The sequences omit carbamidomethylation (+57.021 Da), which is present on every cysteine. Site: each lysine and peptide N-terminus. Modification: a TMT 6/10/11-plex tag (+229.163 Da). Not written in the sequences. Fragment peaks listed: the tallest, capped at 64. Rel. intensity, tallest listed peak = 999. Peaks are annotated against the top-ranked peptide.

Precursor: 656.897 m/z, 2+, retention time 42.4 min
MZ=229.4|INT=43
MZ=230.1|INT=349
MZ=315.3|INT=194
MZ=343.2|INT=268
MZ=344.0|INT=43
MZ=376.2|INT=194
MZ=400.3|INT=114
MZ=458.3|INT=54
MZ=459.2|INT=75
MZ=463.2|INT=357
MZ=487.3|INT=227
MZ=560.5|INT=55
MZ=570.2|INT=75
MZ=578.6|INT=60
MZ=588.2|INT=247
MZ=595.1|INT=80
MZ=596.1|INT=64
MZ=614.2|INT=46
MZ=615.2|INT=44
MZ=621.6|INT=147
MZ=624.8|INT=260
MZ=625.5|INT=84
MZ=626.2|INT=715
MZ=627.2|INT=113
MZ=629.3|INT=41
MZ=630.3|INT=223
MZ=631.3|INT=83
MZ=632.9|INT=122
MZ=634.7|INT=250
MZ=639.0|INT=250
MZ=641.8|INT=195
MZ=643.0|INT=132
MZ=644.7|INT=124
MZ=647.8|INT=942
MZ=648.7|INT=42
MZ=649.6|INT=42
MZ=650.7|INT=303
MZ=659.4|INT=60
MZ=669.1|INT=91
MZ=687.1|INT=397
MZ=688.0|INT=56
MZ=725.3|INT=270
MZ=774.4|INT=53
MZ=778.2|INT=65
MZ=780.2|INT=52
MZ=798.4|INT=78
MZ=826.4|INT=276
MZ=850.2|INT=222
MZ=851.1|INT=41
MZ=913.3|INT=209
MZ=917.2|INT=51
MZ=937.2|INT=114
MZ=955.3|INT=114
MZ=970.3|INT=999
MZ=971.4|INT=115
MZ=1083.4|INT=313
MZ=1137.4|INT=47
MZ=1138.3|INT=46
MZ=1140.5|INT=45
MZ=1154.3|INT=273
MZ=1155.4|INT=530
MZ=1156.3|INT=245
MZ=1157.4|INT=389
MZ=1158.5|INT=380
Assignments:
376.2	y1 +K
463.2	y2 +S
626.2	y3 +Y
725.3	y4 +V
826.4	y5 +T
913.3	y6 +S
970.3	y7 +G
343.2	b1 +I
400.3	b2 +G
487.3	b3 +S
588.2	b4 +T
687.1	b5 +V
850.2	b6 +Y
937.2	b7 +S
570.2	b4-H2O
669.1	b5-H2O
459.2	a3
647.8	prec-H2O++
627.2	y3 13C
688.0	b5 13C
851.1	b6 13C
971.4	y7 13C
Putative peptide: IGSTVYSK
Posterior probability: 99%
PTMs: only the fixed ones | Explained intensity: 50% | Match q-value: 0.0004 | Species: Mus musculus | Observed mass: 1311.779 Da | Order not fixed by the main ion series: none

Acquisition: Taxon: Mus musculus. Cleavage enzyme: trypsin. The spectra were recorded with CID fragmentation. Fragments were measured at unit resolution, so match them within 0.5 m/z.